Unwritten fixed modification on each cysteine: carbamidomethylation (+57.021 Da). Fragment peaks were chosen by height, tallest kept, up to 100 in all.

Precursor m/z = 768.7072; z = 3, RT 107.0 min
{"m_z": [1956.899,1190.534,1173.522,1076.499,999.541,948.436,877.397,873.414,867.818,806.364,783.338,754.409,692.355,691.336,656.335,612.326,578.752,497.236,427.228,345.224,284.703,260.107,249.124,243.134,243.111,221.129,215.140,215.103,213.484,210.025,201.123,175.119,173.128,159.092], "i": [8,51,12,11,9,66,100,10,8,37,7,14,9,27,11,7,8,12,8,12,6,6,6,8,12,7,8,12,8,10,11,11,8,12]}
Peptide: ESLNASIVDAINQAADCWGIR selected as M+1
Posterior probability: 90%
PTMs: only the fixed ones
Theoretical neutral mass: 2302.1012 Da
Matched intensity: 74%
From protein: Stomatin-like protein 2, mitochondrial (STOML2, Q9UJZ1)
Location: 151-171
Stretches of unproven order: E1-I11, C17-W18, G19-I20
Ion assignments: immonium W 159.092 | internal SL-CO 173.128 | y1 175.119 | internal SL 201.123 | internal VD 215.103 | internal NQ 243.111 | y3 345.224 | internal AINQ 427.228 | b5-H2O 497.236 | y5 691.336 | y6 806.364 | y7 877.397 | y8 948.436 | y9 1076.499 | y10-NH3 1173.522 | y10 1190.534 | y18-NH3 1956.899

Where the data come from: Taxonomy: Homo sapiens. Recorded for this sample: material: lung tissue; clinical group: adjacent non-malignant lung tissue; method: nanoLC-MS/MS, Q Exactive Plus, data-dependent, label-free. Digested with trypsin. The experiment used HCD for fragmentation.